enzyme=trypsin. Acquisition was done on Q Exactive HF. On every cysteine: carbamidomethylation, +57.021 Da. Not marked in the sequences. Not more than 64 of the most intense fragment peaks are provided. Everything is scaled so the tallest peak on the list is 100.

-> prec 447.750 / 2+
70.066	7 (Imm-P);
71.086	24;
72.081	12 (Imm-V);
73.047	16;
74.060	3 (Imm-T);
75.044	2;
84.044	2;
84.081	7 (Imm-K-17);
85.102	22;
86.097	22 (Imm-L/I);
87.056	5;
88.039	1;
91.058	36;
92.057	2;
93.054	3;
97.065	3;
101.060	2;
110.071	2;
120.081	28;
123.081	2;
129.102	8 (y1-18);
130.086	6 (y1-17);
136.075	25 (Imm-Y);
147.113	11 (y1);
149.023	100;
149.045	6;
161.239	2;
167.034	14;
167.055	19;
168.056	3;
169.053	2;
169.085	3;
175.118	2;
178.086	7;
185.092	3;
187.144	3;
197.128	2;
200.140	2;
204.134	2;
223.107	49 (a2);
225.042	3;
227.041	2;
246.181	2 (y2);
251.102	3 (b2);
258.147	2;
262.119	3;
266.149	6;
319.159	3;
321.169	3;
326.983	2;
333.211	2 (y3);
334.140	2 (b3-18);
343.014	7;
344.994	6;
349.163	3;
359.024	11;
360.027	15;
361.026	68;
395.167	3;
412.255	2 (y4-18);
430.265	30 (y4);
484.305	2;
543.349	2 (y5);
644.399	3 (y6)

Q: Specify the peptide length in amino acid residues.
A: 8 amino acid residues.

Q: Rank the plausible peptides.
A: SYTIPSVK
Posterior probability: 0.99
Runners-up: none

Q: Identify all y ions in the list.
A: y1, y2, y3, y4, y5 and y6.

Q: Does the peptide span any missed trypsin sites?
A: No missed cleavages.

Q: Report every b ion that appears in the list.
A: b2.

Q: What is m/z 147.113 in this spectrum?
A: The peak at m/z 147.113 is assigned to y1, which represents the last residue (K), charge 1+.